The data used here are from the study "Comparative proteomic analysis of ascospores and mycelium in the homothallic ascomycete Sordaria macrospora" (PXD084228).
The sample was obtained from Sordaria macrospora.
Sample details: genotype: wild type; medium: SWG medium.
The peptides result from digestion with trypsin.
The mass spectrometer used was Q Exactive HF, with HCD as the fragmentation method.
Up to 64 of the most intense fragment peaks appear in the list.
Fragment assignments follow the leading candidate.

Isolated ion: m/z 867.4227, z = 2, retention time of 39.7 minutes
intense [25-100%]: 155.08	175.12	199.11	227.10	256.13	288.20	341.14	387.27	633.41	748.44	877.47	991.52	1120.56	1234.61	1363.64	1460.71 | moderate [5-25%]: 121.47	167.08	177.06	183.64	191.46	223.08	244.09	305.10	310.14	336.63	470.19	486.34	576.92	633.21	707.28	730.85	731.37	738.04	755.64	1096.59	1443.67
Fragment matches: b2-H2O 155.08; y1 175.12; internal TP 199.11; internal PE 227.10; internal EN 244.09; b3-H2O 256.13; y2 288.20; internal PEN 341.14; y3 387.27; internal PENE 470.19; y4 486.34; y5 633.41; y12++ 730.85; y6 748.44; y7 877.47; y8 991.52; y9 1120.56; y10 1234.61; y11 1363.64; y12-NH3 1443.67; y12 1460.71
First choice: ATTPENENEDFVVLR
Conf.: 0.99
PTMs: none
Molecular formula: C74H116N20O28
Monoisotopic mass: 1732.8268 Da
Explained intensity: 87%
Backbone bonds with an ion: 12 of 14
From protein: Pyridoxal phosphate homeostasis protein (SMACR_09360, A0A8S8Z9W3)
Neutral mass: 1732.831 Da
Order taken from the database: A1-T3